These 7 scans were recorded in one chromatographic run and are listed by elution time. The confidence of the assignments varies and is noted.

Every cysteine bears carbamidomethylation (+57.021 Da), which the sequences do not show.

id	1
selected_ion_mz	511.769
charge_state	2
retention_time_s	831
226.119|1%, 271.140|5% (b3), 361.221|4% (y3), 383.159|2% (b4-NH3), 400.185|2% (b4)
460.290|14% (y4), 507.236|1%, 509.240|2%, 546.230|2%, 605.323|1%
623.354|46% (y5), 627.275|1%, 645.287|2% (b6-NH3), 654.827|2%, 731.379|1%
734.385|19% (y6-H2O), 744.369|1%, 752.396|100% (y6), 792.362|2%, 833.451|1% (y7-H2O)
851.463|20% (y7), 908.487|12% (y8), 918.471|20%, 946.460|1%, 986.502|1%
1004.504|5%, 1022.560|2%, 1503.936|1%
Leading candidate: NGVEYVVSR
How sure: 0.99

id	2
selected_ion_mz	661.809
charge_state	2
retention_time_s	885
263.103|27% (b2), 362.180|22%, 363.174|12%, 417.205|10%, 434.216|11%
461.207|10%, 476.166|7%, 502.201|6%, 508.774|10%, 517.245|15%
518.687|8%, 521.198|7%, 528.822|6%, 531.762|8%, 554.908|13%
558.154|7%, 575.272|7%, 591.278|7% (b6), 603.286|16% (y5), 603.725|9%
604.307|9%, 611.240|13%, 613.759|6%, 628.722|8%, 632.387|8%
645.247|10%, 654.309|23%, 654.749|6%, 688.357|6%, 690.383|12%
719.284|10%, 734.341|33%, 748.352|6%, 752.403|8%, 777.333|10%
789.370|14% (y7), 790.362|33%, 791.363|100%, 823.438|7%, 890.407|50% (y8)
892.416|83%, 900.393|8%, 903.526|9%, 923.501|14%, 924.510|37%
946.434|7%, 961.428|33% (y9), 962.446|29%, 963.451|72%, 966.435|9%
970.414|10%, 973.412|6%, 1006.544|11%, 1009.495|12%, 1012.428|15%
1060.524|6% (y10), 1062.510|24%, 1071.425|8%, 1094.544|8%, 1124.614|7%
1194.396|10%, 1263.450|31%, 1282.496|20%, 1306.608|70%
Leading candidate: FDVATGECQAPK
How sure: 0.90

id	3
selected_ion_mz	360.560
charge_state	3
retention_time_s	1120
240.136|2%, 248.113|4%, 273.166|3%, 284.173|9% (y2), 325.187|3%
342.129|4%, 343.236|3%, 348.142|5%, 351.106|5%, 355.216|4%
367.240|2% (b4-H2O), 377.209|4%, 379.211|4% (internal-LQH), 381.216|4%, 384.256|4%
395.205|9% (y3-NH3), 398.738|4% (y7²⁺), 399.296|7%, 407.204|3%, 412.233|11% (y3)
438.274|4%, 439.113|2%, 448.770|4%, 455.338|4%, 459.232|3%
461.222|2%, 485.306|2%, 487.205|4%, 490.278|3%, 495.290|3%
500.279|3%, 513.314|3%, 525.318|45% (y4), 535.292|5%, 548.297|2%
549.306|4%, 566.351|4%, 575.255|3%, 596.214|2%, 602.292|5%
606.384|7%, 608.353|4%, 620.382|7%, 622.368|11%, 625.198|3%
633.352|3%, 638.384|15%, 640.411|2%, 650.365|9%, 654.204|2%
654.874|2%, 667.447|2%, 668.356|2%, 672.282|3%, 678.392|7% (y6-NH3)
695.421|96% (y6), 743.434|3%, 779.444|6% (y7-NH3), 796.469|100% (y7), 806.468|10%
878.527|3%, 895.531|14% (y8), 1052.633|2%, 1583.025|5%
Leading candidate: ALVTGILQHK
How sure: 0.99

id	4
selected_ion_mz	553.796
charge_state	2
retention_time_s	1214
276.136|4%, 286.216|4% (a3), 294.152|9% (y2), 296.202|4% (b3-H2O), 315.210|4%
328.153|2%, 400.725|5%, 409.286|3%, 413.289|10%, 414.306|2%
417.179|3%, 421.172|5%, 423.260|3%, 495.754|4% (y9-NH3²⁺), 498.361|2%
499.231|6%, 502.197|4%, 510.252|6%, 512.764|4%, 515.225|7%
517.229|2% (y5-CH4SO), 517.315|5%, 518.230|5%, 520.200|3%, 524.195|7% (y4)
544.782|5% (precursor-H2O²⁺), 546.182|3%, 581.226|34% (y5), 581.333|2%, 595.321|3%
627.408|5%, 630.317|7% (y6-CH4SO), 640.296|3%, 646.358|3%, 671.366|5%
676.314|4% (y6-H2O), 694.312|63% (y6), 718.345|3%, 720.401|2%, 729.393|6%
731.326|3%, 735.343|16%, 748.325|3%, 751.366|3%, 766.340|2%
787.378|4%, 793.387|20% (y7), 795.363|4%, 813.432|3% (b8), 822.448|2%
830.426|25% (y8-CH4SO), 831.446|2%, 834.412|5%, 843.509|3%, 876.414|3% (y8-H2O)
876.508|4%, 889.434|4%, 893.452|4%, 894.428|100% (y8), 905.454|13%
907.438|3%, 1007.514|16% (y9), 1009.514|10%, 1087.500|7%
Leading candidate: VLTVLGDDM(ox)K
How sure: 0.99

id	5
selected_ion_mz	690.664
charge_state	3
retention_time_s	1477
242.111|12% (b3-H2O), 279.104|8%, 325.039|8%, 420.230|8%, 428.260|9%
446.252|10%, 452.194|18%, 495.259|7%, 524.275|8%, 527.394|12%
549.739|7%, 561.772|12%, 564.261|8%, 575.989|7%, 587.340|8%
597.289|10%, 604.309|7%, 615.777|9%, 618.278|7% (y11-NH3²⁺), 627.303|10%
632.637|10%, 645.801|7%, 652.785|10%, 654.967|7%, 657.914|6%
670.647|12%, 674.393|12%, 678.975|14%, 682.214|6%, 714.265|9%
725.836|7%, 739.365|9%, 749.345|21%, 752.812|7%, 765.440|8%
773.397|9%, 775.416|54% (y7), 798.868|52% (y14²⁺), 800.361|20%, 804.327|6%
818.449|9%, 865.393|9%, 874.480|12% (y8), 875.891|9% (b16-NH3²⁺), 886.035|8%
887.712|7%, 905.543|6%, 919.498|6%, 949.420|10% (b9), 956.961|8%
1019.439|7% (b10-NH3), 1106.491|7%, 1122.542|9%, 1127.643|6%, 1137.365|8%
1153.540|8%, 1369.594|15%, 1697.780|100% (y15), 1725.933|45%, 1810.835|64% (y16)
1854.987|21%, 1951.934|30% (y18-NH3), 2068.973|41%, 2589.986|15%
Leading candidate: TGTLTTNEMSCVTFSHVGK
How sure: 0.90

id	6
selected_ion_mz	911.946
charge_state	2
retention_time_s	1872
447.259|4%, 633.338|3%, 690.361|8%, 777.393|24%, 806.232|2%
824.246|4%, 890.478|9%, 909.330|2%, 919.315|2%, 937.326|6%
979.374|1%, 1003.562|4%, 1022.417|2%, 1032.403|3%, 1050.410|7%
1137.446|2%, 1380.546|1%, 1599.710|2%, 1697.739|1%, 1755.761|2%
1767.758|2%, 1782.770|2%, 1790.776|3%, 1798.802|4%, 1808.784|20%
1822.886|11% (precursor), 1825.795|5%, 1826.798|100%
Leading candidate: TPEIASYDFNGVVDPAK
How sure: 0.60

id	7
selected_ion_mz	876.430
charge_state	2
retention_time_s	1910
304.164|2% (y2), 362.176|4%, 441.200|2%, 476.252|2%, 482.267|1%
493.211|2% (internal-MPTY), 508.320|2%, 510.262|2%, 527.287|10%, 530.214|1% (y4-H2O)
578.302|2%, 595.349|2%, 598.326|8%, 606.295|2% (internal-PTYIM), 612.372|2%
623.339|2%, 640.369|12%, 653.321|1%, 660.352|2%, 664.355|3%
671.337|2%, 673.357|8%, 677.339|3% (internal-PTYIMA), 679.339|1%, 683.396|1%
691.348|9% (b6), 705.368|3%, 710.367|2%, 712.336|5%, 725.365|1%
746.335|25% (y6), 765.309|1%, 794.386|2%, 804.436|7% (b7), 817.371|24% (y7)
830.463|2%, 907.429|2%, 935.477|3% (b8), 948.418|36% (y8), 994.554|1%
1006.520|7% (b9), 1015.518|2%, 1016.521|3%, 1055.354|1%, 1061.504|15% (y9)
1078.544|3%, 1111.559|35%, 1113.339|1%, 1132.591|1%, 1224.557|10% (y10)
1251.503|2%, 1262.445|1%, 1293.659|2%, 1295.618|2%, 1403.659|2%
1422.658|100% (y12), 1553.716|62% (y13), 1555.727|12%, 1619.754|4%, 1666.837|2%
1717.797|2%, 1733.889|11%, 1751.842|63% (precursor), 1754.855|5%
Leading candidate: VVMPTYIMAPTEDER
How sure: 0.99

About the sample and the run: The sample was sourced from Phytophthora nicotianae. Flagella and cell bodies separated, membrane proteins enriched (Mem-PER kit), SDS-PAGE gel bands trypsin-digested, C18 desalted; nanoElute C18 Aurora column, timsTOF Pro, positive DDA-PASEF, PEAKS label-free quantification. The sample: material: zoospore flagella membrane fraction; time: zoospore stage; medium: V8 liquid medium, then 2% water agar for 7 days, zoospores released in water; extract: membrane-enriched (Mem-PER), SDS-PAGE gel band in-gel tryptic digest. Protease for the digest: trypsin. The measurements were made on timsTOF Pro.